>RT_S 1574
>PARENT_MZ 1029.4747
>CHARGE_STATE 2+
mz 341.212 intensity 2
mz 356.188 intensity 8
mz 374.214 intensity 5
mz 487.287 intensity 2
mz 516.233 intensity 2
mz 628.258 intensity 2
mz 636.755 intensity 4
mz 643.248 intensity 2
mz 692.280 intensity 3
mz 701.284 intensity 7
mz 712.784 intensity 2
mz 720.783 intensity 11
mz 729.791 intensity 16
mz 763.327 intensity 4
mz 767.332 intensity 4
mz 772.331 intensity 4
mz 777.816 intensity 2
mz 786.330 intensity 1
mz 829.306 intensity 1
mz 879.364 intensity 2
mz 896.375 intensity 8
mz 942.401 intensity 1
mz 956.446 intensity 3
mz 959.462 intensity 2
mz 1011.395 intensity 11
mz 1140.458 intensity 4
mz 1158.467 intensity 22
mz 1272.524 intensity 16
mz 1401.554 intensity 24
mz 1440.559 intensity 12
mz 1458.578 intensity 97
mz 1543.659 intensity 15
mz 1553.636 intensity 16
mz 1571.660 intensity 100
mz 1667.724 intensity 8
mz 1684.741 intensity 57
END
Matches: {"DATEVNHEDFNEGIIQVQ": "99%"}
Modifications: none
Mass error: +0.5 ppm
Explained intensity: 92%
Observed mass: 2056.935 Da
Order not shown by the fragments: D1-V5, N6-H7, Q16-V17
Fragment matches:
y4	487.29
b5	516.23
b11++	636.76
b12-H2O++	692.28
b12++	701.28
b13-H2O++	720.78
b13++	729.79
b7	767.33
b14-NH3++	777.82
b14++	786.33
b8	896.38
b17++	956.45
b9	1011.40
b10-H2O	1140.46
b10	1158.47
b11	1272.52
b12	1401.55
b13-H2O	1440.56
b13	1458.58
a14	1543.66
b14-H2O	1553.64
b14	1571.66
b15-NH3	1667.72
b15	1684.74

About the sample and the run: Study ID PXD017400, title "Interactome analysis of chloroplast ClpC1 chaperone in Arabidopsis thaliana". Sample: Arabidopsis thaliana. Strep-Tactin XT affinity purification, SDS-PAGE, 6 gel slices per lane, in-gel trypsin digestion, nanoLC C18 100 min gradient, Q Exactive data-dependent MS/MS. Sample conditions: material: rosette leaf, StrepTactin affinity eluate. The protein sample was treated with trypsin for digestion. The peptides were measured on Q Exactive.